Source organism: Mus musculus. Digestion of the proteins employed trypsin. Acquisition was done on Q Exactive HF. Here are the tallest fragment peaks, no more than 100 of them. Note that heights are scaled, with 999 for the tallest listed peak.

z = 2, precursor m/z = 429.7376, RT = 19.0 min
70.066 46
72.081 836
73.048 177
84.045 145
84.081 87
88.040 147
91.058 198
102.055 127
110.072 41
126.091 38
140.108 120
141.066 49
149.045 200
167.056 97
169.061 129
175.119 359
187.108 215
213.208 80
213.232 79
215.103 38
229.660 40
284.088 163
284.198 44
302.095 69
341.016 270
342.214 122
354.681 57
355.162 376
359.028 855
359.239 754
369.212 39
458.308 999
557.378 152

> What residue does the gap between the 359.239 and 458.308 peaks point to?
The two peaks differ by 99.069; this matches valine (V), residue mass 99.068.

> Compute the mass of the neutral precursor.
857.461 Da; that is (m/z − 1.00728) times 2.

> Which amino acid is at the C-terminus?
R, that is, arginine.

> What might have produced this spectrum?
1. EGDVVK[Propionyl]R	90%

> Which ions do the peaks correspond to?
imm V (72.081) | imm E-18 (84.045) | imm D (88.040) | a1 (102.055) | b2-18 (169.061) | y1 (175.119) | DV-28 internal (187.108) | DV internal (215.103) | b3-18 (284.088) | VK[Propionyl] internal (284.198) | b3 (302.095) | y2-17 (342.214) | y2 (359.239) | y3 (458.308) | y4 (557.378)

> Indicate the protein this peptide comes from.
ATP synthase F(1) complex subunit alpha, mitochondrial (Atp5f1a, Q03265), residues 127 to 133.